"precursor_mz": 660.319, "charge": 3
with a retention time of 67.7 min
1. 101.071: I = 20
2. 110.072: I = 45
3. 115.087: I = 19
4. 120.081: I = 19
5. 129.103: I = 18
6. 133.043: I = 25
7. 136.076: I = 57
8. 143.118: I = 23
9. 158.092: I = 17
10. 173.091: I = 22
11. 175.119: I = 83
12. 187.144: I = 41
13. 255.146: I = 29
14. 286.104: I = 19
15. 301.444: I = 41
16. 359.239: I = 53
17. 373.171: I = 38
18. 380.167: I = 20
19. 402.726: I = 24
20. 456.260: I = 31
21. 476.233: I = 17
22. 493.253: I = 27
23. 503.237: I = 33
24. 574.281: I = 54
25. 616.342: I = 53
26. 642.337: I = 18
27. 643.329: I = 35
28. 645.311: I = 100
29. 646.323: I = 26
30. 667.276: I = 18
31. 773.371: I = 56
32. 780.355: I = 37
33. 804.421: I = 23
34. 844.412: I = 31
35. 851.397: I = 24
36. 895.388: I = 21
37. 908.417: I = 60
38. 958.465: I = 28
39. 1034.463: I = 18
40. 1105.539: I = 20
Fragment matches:
y1: 175.119
y4: 503.237
y5: 574.281
y6: 645.311
y7: 773.371
y8: 844.412
y9: 958.465
b6: 667.276
b7: 780.355
b8: 851.397
b9: 908.417
y1-17: 158.092
y2-17: 255.146
a2: 115.087
immonium Q: 101.071
immonium H: 110.072
immonium C(cam): 133.043
Proposed peptide: AAHEEELAGLNAQAAC(cam)APR
Match probability: 0.99
Competing matches: -
PTMs: carbamidomethylation on C16
Elemental formula: C81H131N27O29S
Monoisotopic mass: 1977.9327 Da
Matched intensity: 51%
Bonds covered: 11 of 18
Measured neutral mass: 1977.935 Da
Residues whose order the peaks leave open: A1-E6, C16-P18

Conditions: The sample originates from Sus scrofa domesticus. Peptides were generated by digestion with trypsin. Acquired on Q Exactive HF with HCD.